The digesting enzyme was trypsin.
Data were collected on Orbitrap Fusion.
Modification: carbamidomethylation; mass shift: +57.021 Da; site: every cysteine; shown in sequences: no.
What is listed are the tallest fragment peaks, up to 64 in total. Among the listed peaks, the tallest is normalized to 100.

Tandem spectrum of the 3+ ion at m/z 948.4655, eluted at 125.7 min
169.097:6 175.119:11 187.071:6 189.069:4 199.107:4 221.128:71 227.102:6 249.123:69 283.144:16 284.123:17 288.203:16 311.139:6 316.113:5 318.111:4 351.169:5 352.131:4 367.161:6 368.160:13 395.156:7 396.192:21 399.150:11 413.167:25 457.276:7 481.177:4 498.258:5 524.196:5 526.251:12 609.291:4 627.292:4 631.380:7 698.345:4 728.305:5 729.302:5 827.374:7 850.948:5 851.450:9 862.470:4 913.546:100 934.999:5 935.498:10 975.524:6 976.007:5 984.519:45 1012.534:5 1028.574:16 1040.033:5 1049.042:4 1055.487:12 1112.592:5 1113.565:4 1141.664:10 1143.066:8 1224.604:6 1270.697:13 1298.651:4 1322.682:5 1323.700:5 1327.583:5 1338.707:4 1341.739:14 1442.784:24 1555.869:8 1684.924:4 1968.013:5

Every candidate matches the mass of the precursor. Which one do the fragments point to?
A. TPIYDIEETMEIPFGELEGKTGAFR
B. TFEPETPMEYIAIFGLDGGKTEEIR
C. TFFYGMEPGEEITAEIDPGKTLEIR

Final answer: C, TFFYGMEPGEEITAEIDPGKTLEIR. b and y ions matched in the spectrum: 2 for A, 3 for B and 19 for C.

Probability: 0.99
Peak assignments:
- y1, 175.119
- int GE, 187.071
- int GM, 189.069
- int EP-28, 199.107
- a2, 221.128
- int EP, 227.102
- b2, 249.123
- int FY-28, 283.144
- int EPG, 284.123
- y2, 288.203
- int FY, 311.139
- int GEE, 316.113
- int GME, 318.111
- int YGM, 352.131
- int FYG, 368.160
- b3, 396.192
- int EPGE, 413.167
- y8^2, 457.276
- int YGME, 481.177
- int PGEEI, 526.251
- y5, 631.380
- b6-18, 729.302
- y8, 913.546
- y18-17^2, 976.007
- y18^2, 984.519
- y9, 1028.574
- y19-18^2, 1040.033
- y19^2, 1049.042
- y10, 1141.664
- y21^2, 1143.066
- y22^2, 1224.604
- y11, 1270.697
- y12, 1341.739
- y13, 1442.784
- y14, 1555.869
- y15, 1684.924
- y18, 1968.013